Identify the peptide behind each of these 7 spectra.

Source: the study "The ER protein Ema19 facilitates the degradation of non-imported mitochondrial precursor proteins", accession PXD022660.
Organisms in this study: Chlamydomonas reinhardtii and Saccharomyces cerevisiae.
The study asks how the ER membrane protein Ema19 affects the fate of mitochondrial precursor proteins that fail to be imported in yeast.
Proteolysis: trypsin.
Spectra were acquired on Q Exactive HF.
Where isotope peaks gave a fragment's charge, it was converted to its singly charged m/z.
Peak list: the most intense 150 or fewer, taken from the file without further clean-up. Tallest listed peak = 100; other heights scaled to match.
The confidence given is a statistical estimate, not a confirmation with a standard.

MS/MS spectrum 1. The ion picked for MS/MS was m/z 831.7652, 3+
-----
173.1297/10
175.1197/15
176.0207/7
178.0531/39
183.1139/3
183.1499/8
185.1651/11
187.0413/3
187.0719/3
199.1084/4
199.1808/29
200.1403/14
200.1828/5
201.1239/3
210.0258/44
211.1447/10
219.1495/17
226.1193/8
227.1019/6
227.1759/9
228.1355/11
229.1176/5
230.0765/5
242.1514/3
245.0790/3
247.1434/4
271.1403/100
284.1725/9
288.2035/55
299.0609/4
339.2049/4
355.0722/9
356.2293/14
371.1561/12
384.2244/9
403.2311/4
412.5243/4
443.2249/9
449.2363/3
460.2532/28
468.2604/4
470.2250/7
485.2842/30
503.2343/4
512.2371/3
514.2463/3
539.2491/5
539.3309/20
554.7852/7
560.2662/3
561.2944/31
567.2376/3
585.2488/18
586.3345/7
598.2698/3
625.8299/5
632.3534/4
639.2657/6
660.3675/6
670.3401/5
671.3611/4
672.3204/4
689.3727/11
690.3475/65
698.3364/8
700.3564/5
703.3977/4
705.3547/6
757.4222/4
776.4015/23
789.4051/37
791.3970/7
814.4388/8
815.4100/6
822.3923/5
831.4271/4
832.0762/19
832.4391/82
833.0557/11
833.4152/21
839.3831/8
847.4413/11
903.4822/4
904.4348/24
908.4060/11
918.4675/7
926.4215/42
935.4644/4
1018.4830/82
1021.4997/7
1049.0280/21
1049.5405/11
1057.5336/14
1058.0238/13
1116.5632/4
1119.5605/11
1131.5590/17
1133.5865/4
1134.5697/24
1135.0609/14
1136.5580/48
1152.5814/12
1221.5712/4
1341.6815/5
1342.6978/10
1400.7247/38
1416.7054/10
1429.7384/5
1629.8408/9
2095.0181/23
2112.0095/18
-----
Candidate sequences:
  ILPESSTHSLSPLINDVETPTSR - 99%
Formula: C107H177N29O39 | Explained intensity: 27% | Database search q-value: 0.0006 | Stretches of unproven order: P3-S11, P12-L13, P20-T21
Matched peaks: y1 (175.1197), a2 (199.1808), a2 iso1 (200.1828), b2 (227.1759), y4-NH3 (443.2249), y4 (460.2532), y5 (561.2944), y12++ (671.3611), y6-H2O (672.3204), y6 (690.3475), y7 (789.4051), b8-H2O (847.4413), y8 (904.4348), y9 (1018.4830), b20-NH3++ (1057.5336), b21++ (1116.5632), y10 (1131.5590), b11-H2O (1134.5697), b11 (1152.5814), y12 (1341.6815)

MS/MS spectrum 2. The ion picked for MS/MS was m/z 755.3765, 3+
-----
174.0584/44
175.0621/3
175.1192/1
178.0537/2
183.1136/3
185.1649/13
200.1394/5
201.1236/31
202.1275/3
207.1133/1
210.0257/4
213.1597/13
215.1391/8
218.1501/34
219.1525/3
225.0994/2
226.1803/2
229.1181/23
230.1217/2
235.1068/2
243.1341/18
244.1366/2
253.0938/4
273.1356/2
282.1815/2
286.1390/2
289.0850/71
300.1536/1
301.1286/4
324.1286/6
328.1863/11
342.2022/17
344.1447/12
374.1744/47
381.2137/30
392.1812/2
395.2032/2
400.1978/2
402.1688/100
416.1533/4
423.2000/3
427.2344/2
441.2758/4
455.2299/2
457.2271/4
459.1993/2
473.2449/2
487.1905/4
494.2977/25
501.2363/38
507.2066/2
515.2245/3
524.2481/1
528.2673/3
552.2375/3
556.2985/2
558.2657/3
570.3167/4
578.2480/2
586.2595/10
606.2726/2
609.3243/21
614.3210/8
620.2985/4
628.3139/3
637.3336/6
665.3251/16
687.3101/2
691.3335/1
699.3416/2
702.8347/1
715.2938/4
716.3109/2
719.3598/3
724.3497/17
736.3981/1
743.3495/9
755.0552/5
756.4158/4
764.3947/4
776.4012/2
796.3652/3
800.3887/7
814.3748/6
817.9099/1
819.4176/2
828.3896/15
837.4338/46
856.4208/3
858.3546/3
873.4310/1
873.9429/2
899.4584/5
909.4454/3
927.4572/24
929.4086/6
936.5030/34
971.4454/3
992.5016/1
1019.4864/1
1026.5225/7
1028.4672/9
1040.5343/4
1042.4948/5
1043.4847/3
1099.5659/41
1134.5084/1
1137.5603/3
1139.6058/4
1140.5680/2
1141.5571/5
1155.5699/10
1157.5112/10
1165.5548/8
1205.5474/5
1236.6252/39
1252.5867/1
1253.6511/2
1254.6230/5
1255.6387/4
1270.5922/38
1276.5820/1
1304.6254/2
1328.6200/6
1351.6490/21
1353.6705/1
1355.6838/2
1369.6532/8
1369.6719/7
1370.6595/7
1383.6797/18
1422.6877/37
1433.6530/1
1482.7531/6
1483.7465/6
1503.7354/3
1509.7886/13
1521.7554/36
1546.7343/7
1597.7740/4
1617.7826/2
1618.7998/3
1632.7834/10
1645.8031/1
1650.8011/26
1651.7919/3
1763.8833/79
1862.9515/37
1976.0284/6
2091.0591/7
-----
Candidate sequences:
  (+42.01)-MDLVLEVADHYVLDDLYAK - 99%
Formula: C103H158N22O33S | Explained intensity: 72% | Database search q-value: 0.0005 | Stretches of unproven order: A18-K19
Matched peaks: b1 (174.0584), b1 iso1 (175.0621), internal LV-CO (185.1649), y2-H2O (200.1394), y2-NH3 (201.1236), y2-NH3 iso1 (202.1275), internal YA-CO (207.1133), internal LV (213.1597), internal LE-CO (215.1391), y2 (218.1501), y2 iso1 (219.1525), internal DH-CO (225.0994), internal DL (229.1181), internal DL iso1 (230.1217), internal YA (235.1068), internal LE (243.1341), internal LE iso1 (244.1366), internal DH (253.0938), internal HY-CO (273.1356), internal VAD (286.1390), b2 (289.0850), internal EVA (300.1536), internal HY (301.1286), internal ADH (324.1286), internal DLV (328.1863), internal VLE (342.2022), internal LDD (344.1447), a3 (374.1744), y3 (381.2137), internal DLY (392.1812), internal HYV (400.1978), b3 (402.1688), internal DHY (416.1533), internal VADH (423.2000), internal LDDL (457.2271), a4 (473.2449), internal ADHY (487.1905), y4 (494.2977), b4 (501.2363), internal DDLY (507.2066), internal DHYV (515.2245), y5 (609.3243), b5 (614.3210), y6 (724.3497), y7-H2O (819.4176), y7 (837.4338), y8 (936.5030), y9 (1099.5659), a10 (1137.5603), b10 (1165.5548), y10 (1236.6252), b11 (1328.6200), y11 (1351.6490), y12 (1422.6877), y13-H2O (1503.7354), y13 (1521.7554), y14-H2O (1632.7834), y14 (1650.8011), y14 iso1 (1651.7919), y15 (1763.8833), y16 (1862.9515), y17 (1976.0284), y18 (2091.0591)

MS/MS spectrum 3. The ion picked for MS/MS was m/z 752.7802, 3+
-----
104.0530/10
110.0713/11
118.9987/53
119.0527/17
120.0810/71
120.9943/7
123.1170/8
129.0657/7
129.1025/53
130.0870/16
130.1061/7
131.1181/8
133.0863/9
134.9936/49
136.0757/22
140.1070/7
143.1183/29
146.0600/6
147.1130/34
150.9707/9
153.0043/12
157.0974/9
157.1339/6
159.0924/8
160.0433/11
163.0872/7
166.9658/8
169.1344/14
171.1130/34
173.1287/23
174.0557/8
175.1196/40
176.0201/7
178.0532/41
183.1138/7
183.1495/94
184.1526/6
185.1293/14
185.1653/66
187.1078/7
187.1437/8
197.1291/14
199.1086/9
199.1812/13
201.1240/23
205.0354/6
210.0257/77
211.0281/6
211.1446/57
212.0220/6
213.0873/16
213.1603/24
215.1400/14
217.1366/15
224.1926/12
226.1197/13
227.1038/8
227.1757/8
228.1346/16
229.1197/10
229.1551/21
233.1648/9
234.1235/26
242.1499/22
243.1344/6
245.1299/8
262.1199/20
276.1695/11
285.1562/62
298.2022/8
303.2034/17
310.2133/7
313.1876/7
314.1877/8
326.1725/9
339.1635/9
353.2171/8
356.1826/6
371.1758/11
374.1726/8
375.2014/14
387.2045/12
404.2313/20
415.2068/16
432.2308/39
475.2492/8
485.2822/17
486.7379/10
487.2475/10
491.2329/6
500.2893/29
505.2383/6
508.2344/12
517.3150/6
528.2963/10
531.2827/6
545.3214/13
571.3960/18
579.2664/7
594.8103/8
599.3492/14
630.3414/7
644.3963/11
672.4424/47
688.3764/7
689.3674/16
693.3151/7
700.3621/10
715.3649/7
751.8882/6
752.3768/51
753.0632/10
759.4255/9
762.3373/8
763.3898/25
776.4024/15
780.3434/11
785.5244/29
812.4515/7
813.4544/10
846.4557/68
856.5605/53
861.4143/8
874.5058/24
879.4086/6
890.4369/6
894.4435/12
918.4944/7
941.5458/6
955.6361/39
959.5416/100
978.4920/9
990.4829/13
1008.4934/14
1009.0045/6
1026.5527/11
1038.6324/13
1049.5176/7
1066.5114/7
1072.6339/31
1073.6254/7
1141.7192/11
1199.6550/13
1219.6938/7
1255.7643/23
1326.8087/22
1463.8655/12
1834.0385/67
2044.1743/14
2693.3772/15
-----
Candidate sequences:
  LVPLPIC(+57.02)HANSVVALTGLLIR - 99%
Formula: C103H178N28O26S | Explained intensity: 19% | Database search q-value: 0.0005 | Stretches of unproven order: L1-V2, P5-I6, S11-V12, G17-I20
Matched peaks: Imm-H (110.0713), y1 (175.1196), a2 (185.1653), b2 (213.1603), b3 (310.2133), internal PIC(+57.02) (371.1758), internal PIC(+57.02)H (508.2344), y5 (571.3960), y6 (672.4424), internal PIC(+57.02)HAN (693.3151), y7 (785.5244), y15++ (812.4515), y8 (856.5605), y9 (955.6361), y11 (1141.7192), y12 (1255.7643), y13 (1326.8087), y14 (1463.8655), y17 (1834.0385), y19 (2044.1743)

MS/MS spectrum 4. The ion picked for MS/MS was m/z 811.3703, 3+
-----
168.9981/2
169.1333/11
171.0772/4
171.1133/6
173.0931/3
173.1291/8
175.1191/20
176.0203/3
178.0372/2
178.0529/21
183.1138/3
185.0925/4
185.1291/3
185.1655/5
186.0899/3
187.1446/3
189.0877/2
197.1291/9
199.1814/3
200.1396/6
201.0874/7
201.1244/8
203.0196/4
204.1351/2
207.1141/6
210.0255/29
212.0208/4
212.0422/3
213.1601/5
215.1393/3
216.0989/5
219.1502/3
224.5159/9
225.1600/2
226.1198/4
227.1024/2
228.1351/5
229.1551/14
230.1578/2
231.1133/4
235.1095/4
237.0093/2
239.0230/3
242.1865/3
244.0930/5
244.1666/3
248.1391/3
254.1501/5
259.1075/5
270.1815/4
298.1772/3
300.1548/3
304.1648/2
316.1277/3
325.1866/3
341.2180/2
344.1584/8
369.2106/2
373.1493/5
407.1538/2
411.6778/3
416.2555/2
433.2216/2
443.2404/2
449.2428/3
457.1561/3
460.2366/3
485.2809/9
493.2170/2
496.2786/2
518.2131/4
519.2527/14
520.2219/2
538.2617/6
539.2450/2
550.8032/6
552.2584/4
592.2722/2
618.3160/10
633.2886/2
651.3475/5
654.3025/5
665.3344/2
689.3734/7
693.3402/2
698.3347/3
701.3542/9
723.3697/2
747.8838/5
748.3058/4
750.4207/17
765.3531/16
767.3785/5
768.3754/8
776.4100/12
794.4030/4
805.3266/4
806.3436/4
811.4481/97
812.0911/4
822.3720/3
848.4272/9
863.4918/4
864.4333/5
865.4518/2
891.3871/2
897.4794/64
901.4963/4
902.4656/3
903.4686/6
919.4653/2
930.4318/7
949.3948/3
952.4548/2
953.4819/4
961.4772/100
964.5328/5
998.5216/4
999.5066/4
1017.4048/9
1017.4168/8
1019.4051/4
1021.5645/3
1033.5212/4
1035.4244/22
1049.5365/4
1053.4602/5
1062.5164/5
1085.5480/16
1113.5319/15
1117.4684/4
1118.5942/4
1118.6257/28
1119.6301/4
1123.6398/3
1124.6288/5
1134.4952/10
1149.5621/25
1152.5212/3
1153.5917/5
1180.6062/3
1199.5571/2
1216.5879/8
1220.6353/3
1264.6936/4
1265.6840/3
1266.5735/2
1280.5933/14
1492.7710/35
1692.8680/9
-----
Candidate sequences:
  QFGGFNNGSGSVMSTPVM(+15.99)VSQER - 90%
Formula: C101H158N30O36S2 | Explained intensity: 32% | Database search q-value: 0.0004 | Stretches of unproven order: Q1-V12, S20-Q21
Matched peaks: y1 (175.1191), a2 (248.1391), b2-NH3 (259.1075), internal TPV (298.1772), y2 (304.1648), b3-NH3 (316.1277), b4-NH3 (373.1493), y4 (519.2527), b5-NH3 (520.2219), y5 (618.3160), b6-H2O (633.2886), y6-CH4SO (701.3542), b7-NH3 (748.3058), y6 (765.3531), b8-NH3 (805.3266), y7 (864.4333), b9-H2O (891.3871), y8-CH4SO (897.4794), b10-NH3 (949.3948), y8 (961.4772), y9-CH4SO (998.5216), b11-H2O (1035.4244), y9 (1062.5164), b12-H2O (1134.4952), y10 (1149.5621), b12 (1152.5212), y11 (1280.5933)

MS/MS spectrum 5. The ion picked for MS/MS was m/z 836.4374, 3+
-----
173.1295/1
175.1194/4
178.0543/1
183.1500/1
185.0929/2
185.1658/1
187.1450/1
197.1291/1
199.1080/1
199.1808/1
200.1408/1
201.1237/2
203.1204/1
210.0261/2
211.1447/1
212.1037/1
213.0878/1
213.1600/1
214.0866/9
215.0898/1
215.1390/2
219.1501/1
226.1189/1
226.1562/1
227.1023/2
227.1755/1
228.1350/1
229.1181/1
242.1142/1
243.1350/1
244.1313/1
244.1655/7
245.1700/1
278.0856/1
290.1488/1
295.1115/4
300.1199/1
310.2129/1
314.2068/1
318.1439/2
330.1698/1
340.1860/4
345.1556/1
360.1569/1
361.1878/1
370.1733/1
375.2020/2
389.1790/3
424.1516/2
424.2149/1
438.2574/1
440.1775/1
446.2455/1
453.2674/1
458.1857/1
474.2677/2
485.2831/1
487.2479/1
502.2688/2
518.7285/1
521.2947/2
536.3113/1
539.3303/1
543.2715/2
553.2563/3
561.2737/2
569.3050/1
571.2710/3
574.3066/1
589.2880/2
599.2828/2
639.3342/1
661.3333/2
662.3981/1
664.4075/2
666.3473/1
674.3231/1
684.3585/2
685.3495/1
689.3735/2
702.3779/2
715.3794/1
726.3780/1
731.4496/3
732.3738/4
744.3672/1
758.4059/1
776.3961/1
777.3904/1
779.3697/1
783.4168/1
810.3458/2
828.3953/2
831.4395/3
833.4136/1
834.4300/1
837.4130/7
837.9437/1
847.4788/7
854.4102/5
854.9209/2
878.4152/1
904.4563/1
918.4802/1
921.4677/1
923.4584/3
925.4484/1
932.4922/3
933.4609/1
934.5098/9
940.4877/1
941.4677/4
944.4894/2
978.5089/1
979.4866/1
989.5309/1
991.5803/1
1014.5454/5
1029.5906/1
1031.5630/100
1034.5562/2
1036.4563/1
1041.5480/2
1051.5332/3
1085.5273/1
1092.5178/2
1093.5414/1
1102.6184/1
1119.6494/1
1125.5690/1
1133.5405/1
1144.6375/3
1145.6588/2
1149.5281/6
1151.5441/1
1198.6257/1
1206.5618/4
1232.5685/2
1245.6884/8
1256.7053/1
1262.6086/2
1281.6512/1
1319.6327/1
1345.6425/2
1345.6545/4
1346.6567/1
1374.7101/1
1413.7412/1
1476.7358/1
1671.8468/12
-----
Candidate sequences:
  FM(+15.99)ESGNKPELITIPSGQFNLLR - 99%
Formula: C112H179N29O34S | Explained intensity: 50% | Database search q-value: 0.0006 | Stretches of unproven order: F1-M2, S4-K7, P8-E9, G16-Q17, F18-L21
Matched peaks: y1 (175.1194), internal IP-CO (183.1500), internal PS (185.0929), internal IT-CO (187.1450), internal IT-H2O (197.1291), internal PE-CO (199.1080), internal LI-CO (199.1808), internal NL-CO (200.1408), internal IP (211.1447), internal IT (215.1390), internal KP (226.1562), internal PE (227.1023), internal LI (227.1755), internal NL (228.1350), internal PSG (242.1142), internal EL (243.1350), b2 (295.1115), internal PEL (340.1860), b3-CH4SO (360.1569), internal PSGQ (370.1733), internal FNL (375.2020), b3 (424.1516), internal PELI (453.2674), b9++ (518.7285), y5 (662.3981), b7 (810.3458), y7 (847.4788), b17++ (923.4584), y8 (934.5098), y9-NH3 (1014.5454), y9 (1031.5630), b10-CH4SO (1085.5273), y10 (1144.6375), b10 (1149.5281), y11 (1245.6884), b11 (1262.6086), b12-H2O (1345.6425), b12-H2O iso1 (1346.6567), b13 (1476.7358)

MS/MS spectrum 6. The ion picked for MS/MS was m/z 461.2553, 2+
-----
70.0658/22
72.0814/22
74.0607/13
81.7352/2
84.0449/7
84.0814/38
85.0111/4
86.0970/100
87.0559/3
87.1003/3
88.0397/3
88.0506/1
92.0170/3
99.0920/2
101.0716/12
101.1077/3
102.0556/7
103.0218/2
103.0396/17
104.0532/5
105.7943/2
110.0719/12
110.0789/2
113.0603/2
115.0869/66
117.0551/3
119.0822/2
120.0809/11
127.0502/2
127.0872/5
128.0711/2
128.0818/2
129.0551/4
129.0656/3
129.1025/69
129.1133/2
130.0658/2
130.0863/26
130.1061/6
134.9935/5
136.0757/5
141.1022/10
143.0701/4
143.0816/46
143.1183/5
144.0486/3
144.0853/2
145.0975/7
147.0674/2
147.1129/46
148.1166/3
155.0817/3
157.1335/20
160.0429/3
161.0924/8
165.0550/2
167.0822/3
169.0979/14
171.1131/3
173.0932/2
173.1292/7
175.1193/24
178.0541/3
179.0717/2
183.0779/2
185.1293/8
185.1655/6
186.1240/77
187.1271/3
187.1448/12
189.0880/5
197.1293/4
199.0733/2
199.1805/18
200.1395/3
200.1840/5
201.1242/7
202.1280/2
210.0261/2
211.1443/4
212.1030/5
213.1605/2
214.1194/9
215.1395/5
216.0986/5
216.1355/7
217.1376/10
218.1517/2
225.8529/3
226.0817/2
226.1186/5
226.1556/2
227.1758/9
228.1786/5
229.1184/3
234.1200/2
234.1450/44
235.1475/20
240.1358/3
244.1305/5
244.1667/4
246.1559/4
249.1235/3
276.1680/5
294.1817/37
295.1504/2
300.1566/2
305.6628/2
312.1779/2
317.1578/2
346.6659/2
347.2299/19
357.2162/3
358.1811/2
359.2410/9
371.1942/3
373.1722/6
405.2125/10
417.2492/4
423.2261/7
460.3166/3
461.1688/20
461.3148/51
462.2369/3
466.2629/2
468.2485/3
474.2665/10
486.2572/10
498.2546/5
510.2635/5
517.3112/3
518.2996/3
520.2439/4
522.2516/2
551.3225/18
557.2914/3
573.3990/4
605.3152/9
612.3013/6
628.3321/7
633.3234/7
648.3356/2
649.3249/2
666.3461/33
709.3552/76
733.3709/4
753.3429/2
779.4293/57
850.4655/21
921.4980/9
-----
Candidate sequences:
  AALDKEFK - 99%
Formula: C42H68N10O13 | Explained intensity: 43% | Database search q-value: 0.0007 | Stretches of unproven order: none
Matched peaks: Imm-E-H2O (84.0449), Imm-K-NH3 (84.0814), Imm-L/I (86.0970), Imm-L/I iso1 (87.1003), Imm-D (88.0397), Imm-K (101.1077), Imm-E (102.0556), a2 (115.0869), Imm-F (120.0809), y1-H2O (129.1025), y1-NH3 (130.0863), b2 (143.0816), b2 iso1 (144.0853), y1 (147.1129), y1 iso1 (148.1166), y4++ (276.1680), y2 (294.1817), internal ALD (300.1566), b6-H2O++ (305.6628), internal LDK (357.2162), b4 (371.1942), internal DKE (373.1722), y3-H2O (405.2125), y3 (423.2261), internal LDKE (486.2572), internal DKEF (520.2439), y4 (551.3225), b6 (628.3321), y5-H2O (648.3356), y5-NH3 (649.3249), y5 (666.3461), y6 (779.4293), y7 (850.4655)

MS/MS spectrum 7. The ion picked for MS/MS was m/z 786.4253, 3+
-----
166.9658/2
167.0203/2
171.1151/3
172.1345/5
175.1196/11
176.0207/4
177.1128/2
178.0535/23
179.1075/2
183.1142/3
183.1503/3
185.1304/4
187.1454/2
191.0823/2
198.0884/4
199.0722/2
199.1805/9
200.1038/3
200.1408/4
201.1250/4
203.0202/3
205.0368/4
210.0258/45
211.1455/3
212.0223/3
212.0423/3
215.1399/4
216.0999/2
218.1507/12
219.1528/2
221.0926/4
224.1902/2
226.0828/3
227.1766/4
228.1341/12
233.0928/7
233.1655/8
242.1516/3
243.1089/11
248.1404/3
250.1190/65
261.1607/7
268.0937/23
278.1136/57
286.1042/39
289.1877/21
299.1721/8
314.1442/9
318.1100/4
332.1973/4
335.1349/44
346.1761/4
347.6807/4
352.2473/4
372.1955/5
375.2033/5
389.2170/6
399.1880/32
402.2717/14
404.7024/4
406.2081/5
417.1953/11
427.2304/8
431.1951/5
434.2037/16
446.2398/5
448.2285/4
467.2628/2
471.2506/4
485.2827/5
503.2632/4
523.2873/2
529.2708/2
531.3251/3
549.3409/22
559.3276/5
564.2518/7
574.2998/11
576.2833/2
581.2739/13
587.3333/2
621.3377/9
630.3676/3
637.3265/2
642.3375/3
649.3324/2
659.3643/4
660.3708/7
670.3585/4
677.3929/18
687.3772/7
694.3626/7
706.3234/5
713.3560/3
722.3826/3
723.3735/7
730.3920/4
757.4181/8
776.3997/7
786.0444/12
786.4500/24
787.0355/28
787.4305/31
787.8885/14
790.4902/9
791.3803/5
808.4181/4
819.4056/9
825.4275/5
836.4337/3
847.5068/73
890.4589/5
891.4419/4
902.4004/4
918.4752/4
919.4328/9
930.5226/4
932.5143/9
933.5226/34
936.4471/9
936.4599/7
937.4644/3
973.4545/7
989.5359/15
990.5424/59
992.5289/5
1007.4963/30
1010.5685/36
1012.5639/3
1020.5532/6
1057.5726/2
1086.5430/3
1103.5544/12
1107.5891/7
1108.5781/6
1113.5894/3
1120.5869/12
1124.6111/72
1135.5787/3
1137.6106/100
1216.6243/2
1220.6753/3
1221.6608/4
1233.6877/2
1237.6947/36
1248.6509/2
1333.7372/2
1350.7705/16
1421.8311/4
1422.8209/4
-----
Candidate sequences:
  NYGVFLNQALINYGLQFLAAK - 99%
Formula: C112H169N27O29 | Explained intensity: 48% | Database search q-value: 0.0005 | Stretches of unproven order: N1-Y2, N7-Q8, A20-K21
Matched peaks: internal GL (171.1151), internal AL (185.1304), internal LI-CO (199.1805), internal QA (200.1038), y2-H2O (200.1408), y2-NH3 (201.1250), y2 (218.1507), y2 iso1 (219.1528), internal YG (221.0926), internal LI (227.1766), internal LN (228.1341), internal FL-CO (233.1655), internal LQ (242.1516), internal NQ (243.1089), a2 (250.1190), internal FL (261.1607), b2 (278.1136), y3 (289.1877), internal GLQ (299.1721), internal NQA (314.1442), b3-NH3 (318.1100), internal FLA (332.1973), b3 (335.1349), internal FLN (375.2033), internal LQF (389.2170), y4 (402.2717), a4 (406.2081), internal LNQA (427.2304), b4 (434.2037), internal GLQF (446.2398), internal FLNQ (503.2632), y5 (549.3409), b5-NH3 (564.2518), b5 (581.2739), y6-NH3 (660.3708), y6 (677.3929), b6 (694.3626), y7 (790.4902), b7-NH3 (791.3803), y8 (847.5068), b8-NH3 (919.4328), b8 (936.4599), b8 iso1 (937.4644), b9 (1007.4963), y9 (1010.5685), b10-NH3 (1103.5544), y10-NH3 (1107.5891), b10 (1120.5869), y10 (1124.6111), y11-NH3 (1220.6753), y11 (1237.6947), y12 (1350.7705), y13 (1421.8311)